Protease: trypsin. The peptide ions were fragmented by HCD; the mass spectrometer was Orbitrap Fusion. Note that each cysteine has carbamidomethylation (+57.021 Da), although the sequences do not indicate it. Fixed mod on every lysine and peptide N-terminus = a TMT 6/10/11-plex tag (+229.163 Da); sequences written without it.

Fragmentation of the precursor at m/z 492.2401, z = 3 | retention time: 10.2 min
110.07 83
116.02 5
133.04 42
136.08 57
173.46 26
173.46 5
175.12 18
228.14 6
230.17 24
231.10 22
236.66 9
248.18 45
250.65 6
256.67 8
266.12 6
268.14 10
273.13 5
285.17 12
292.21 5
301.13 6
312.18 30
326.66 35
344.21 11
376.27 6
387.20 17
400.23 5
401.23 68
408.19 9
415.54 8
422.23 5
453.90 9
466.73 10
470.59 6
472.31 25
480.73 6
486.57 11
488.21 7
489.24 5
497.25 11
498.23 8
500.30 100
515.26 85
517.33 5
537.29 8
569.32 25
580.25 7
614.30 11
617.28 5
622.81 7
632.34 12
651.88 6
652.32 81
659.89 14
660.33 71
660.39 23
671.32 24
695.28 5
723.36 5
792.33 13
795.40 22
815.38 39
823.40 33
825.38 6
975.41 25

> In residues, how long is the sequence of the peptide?
Residues: 10.

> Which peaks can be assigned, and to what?
b3 = 500.30, y4 = 515.26, imm(H) = 110.07, y5 = 652.32, b4 = 660.33, b2 = 401.23, imm(Y) = 136.08, imm(C(cam)) = 133.04, y6 = 815.38, y5^2+ = 326.66, b5 = 823.40, y7 = 975.41, a3 = 472.31, whole tag = 230.17, y2 = 231.10, a5 = 795.40, y3 = 387.20, a4 = 632.34, internal-QR = 285.17, y4-H2O = 497.25, b1 = 344.21, precursor-NH3^3+ = 486.57, b8-NH3^2+ = 614.30, y6^2+ = 408.19, y4-NH3 = 498.23, y7^2+ = 488.21, b8^2+ = 622.81, internal-YH = 301.13, b6^2+ = 480.73, internal-HQ = 266.12, internal-YH-CO = 273.13, internal-HQR = 422.23

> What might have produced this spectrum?
NGVCYHQRPD
How sure: almost certain
Not ruled out: none